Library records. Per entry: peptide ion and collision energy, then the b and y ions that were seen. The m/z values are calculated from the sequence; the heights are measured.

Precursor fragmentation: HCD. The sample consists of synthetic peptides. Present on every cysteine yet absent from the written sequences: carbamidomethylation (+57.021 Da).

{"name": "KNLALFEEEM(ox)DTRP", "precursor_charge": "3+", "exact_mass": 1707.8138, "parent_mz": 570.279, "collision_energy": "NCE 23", "Mz": [116.071,272.172,318.145,373.219,382.666,427.266,447.187,488.246,540.350,585.243,687.419,764.324,797.383,816.461,893.367,945.504], "I": [100,9,11,12,10,8,5,18,45,10,26,15,43,12,12,9], "ion": ["y1","y2","y5(2+)","y3","y6(2+)","b4","y7(2+)","y4","b5","y9(2+)","b6","y6","b13(2+)","b7","y7","b8"]}

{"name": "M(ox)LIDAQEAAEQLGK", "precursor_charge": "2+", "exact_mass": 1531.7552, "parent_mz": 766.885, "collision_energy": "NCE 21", "Mz": [147.113,204.134,261.127,317.218,374.211,445.277,489.238,560.275,574.320,636.825,645.357,688.333,716.394,817.376,845.436,888.413,959.450,973.495,1044.532,1088.493,1159.559,1216.551,1272.643,1329.635,1385.727,1386.657], "I": [4,28,51,15,76,16,21,19,17,9,19,16,29,16,31,10,9,33,26,8,100,7,42,12,1,4], "ion": ["y1","y2","b2","y3","b3","y4","b4","b5","y5","y12(2+)","y6","b6","y7","b7","y8","b8","b9","y9","y10","b10","y11","b11","y12","b12","y13","b13"]}

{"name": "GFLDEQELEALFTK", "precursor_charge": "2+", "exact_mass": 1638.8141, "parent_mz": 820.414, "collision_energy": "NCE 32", "Mz": [147.113,205.097,248.160,318.181,395.229,508.313,579.350,708.393,821.477,950.519,1078.578,1207.620,1322.647], "I": [33,100,60,31,56,39,52,40,77,70,49,35,90], "ion": ["y1","b2","y2","b3","y3","y4","y5","y6","y7","y8","y9","y10","y11"]}

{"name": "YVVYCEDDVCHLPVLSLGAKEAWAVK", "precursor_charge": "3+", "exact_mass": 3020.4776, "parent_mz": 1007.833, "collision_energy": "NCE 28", "Mz": [147.113,246.181,263.139,362.207,503.298,525.271,574.335,703.377,734.930,831.472,959.531,989.551,1159.647,1249.114,1272.731,1468.852], "I": [15,6,100,33,5,7,9,6,10,6,14,7,14,15,9,29], "ion": ["y1","y2","b2","b3","y4","b4","y5","y6","y14(2+)","y7","y9","y18(2+)","y11","y22(2+)","y12","y14"]}

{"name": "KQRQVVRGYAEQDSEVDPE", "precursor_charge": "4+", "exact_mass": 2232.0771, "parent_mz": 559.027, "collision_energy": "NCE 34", "Mz": [148.060,245.113,257.161,360.140,439.246,481.932,520.274,549.285,558.325,592.299,593.844,625.322,658.365,722.394,779.908,823.424,887.945], "I": [80,100,1,9,1,4,12,6,11,2,4,2,22,10,26,9,27], "ion": ["y1","y2","b2","y3","b11(3+)","b12(3+)","b13(3+)","b14(3+)","b9(2+)","b15(3+)","b10(2+)","b16(3+)","b11(2+)","b12(2+)","b13(2+)","b14(2+)","b15(2+)"]}

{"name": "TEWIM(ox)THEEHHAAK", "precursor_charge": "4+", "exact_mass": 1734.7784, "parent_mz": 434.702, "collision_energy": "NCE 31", "Mz": [147.113,213.627,218.150,231.098,282.156,289.187,346.677,402.849,411.199,426.246,440.544,479.728,530.252,530.261,587.248,603.770,660.312,692.347,821.390,958.449,1059.497], "I": [68,30,47,81,16,53,3,9,11,37,27,49,55,55,22,100,66,20,27,16,11], "ion": ["y1","y4(2+)","y2","b2","y5(2+)","y3","y6(2+)","y10(3+)","y7(2+)","y4","y11(3+)","y8(2+)","y9(2+)","b4","b9(2+)","y10(2+)","y11(2+)","y6","y7","y8","y9"]}

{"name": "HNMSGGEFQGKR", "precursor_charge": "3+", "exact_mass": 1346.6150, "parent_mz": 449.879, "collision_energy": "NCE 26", "Mz": [175.119,180.621,235.594,244.651,252.109,264.105,292.616,303.214,318.185,357.137,360.235,382.706,383.150,411.217,430.671,439.728,470.182,483.244,488.294,523.211,527.203,548.764,584.225,605.785,635.362,713.267,764.405,821.426,860.336,878.448,965.480,988.394], "I": [19,2,1,7,35,1,3,5,56,5,86,5,10,6,3,12,9,27,74,1,14,46,44,50,43,100,6,5,17,11,20,1], "ion": ["y1","y3(2+)","b4(2+)","y4(2+)","b2","b5(2+)","b6(2+)","y2","y5(2+)","b7(2+)","y3","y6(2+)","b3","y7(2+)","b8(2+)","y8(2+)","b4","y9(2+)","y4","b10(2+)","b5","y10(2+)","b6","y11(2+)","y5","b7","y6","y7","b8","y8","y9","b9"]}

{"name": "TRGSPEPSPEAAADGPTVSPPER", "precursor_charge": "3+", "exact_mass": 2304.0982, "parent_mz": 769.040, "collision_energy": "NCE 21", "Mz": [175.119,249.637,401.214,402.210,406.698,441.738,455.225,470.248,498.267,499.262,519.746,527.762,555.265,563.280,585.299,590.783,598.799,626.302,628.305,683.815,712.326,725.358,747.365,760.852,785.415,811.376,812.390,839.408,860.910,882.468,904.427,939.489,952.455,952.953,1038.485,1054.516,1109.522,1125.553,1180.559,1196.591,1251.596,1366.623,1423.645,1807.846], "I": [3,8,5,3,4,55,4,19,89,21,9,4,48,9,100,72,7,53,28,49,59,4,32,25,7,16,40,15,29,53,48,41,3,10,10,52,9,24,11,11,11,14,19,3], "ion": ["y1","y4(2+)","y3","b4","b8(2+)","y8(2+)","b9(2+)","y9(2+)","y4","b5","b10(2+)","y10(2+)","b11(2+)","y11(2+)","y5","b12(2+)","y12(2+)","b13(2+)","b6","b14(2+)","b15(2+)","b7","y15(2+)","b16(2+)","y7","b17(2+)","b8","y17(2+)","b18(2+)","y8","b19(2+)","y9","y19(2+)","b20(2+)","b10","y10","b11","y11","b12","y12","b13","b14","b15","b19"]}

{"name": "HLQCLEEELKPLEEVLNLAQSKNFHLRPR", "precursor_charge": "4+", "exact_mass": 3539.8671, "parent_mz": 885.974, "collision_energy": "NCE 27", "Mz": [175.119,251.150,379.209,391.187,520.229,539.240,640.819,652.324,677.379,689.345,745.887,754.422,781.366,790.942,797.120,810.409,825.425,847.484,897.018,910.409,920.843,924.464,961.540,1026.061,1039.451,1082.603,1097.582,1131.129,1135.277,1152.535,1195.177,1280.630], "I": [4,31,4,4,3,3,3,8,5,5,4,29,14,7,9,5,3,13,5,11,5,4,6,10,25,6,12,100,7,41,6,9], "ion": ["y1","b2","b3","b6(2+)","b8(2+)","b4","b10(2+)","b5","y11(2+)","b11(2+)","b12(2+)","y19(3+)","b6","y13(2+)","y20(3+)","b13(2+)","b21(3+)","y14(2+)","y15(2+)","b7","y23(3+)","b15(2+)","y16(2+)","y17(2+)","b8","y18(2+)","y27(3+)","y19(2+)","y28(3+)","b9","y20(2+)","b10"]}

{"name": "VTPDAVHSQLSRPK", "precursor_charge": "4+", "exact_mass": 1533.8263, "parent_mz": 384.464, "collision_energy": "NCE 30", "Mz": [147.113,201.123,244.166,400.267,408.240,413.226,445.577,476.770,487.299,526.304,561.823,600.383,619.336,667.862,728.441,815.473,952.532], "I": [19,53,20,3,14,8,60,75,50,15,39,61,100,4,32,77,28], "ion": ["y1","b2","y2","y3","y7(2+)","y11(3+)","y12(3+)","y8(2+)","y4","y9(2+)","y10(2+)","y5","y11(2+)","y12(2+)","y6","y7","y8"]}

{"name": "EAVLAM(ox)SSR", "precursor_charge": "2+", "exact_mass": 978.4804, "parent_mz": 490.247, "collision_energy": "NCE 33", "Mz": [175.119,201.087,262.151,284.131,300.155,340.673,349.183,390.208,413.239,496.218,567.255,680.340,779.408,850.445], "I": [11,49,5,4,15,8,18,3,2,35,100,74,18,2], "ion": ["y1","b2","y2","y5(2+)","b3","y6(2+)","y3","y7(2+)","b4","y4","y5","y6","y7","y8"]}

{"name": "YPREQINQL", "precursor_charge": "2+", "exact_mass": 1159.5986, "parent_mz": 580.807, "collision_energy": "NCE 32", "Mz": [132.102,260.160,337.666,374.203,394.208,417.224,451.230,515.259,546.267,674.326,787.410,900.490,901.453,997.543,1029.511], "I": [9,17,21,5,4,6,28,21,9,71,71,8,100,12,17], "ion": ["y1","y2","b5(2+)","y3","b6(2+)","b3","b7(2+)","b8(2+)","b4","b5","b6","y7","b7","y8","b8"]}

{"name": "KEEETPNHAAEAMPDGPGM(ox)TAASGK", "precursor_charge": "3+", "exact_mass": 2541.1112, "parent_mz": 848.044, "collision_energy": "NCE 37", "Mz": [147.113,204.134,258.145,291.166,362.203,418.203,433.241,483.220,518.738,534.288,554.257,617.278,618.778,654.297,892.419,965.432,1007.446,1104.499,1307.586], "I": [22,34,22,47,32,21,37,90,88,49,61,14,100,50,53,26,25,69,32], "ion": ["y1","y2","b2","y3","y4","y9(2+)","y5","b8(2+)","b9(2+)","y6","b10(2+)","b5","b11(2+)","b12(2+)","y10","b8","y11","y12","b12"]}